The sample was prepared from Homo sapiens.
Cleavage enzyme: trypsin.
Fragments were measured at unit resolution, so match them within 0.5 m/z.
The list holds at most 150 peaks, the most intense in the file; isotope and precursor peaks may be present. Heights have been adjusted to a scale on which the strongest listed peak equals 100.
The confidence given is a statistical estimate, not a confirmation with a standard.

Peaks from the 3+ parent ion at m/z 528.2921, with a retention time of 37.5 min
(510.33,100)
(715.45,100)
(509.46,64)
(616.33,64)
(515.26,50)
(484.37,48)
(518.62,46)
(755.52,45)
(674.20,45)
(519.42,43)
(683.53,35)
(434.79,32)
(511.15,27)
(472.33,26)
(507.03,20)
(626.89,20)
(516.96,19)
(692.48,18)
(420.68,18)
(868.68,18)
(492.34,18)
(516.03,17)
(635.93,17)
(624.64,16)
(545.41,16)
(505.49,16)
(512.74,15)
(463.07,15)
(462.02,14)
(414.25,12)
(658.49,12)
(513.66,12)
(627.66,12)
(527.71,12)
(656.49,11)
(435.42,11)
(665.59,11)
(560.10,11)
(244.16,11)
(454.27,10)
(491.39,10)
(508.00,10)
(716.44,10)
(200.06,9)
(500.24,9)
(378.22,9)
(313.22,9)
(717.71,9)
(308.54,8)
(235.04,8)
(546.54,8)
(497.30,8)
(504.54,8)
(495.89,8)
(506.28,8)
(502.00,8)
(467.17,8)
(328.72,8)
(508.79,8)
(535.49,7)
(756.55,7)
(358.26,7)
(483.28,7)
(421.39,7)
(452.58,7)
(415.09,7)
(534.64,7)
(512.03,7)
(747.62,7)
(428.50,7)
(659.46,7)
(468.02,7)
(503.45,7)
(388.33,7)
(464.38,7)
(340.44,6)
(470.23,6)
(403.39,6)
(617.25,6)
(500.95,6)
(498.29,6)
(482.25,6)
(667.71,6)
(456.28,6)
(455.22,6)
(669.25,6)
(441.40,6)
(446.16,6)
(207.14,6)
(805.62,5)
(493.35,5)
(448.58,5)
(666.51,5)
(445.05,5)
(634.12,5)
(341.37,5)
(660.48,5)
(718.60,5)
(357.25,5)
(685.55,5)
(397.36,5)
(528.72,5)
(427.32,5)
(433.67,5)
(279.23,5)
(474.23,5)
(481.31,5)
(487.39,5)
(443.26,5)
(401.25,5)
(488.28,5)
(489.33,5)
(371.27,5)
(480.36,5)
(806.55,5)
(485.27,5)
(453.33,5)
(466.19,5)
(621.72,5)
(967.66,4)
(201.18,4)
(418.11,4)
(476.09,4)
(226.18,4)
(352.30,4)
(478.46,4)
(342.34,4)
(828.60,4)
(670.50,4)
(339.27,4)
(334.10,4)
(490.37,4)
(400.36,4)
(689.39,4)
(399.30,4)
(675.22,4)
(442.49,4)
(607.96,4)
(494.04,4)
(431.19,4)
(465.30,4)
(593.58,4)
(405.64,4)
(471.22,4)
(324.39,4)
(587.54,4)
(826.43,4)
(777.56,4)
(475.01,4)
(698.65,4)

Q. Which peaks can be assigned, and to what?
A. 200.06 -> b2; 313.22 -> b3; 378.22 -> b7 2+; 434.79 -> b8 2+; 484.37 -> b9 2+; 491.39 -> b5-H2O; 492.34 -> b5-NH3; 493.35 -> b5-NH3 isotope; 497.30 -> y4-H2O; 509.46 -> b5; 515.26 -> y4; 616.33 -> y5; 617.25 -> y5 isotope; 635.93 -> y11 2+; 656.49 -> b6; 692.48 -> y12 2+; 715.45 -> y6; 716.44 -> y6 isotope; 755.52 -> b7; 828.60 -> y7; 868.68 -> b8; 967.66 -> b9

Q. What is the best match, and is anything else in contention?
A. AQLPVM[Oxidation]VIVTPQDR
Assignment confidence: 99%
Other contenders: none

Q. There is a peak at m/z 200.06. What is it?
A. m/z 200.06 is assigned as b2, that is, the first 2 residues (AQ), charge 1+.

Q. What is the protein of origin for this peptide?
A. Nucleolar protein 6 (NOL6, Q9H6R4), residues 942 to 955.

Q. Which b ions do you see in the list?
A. b2, b3, b5, b6, b7, b8 and b9.

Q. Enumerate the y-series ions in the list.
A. y4, y5, y6, y7, y11 and y12.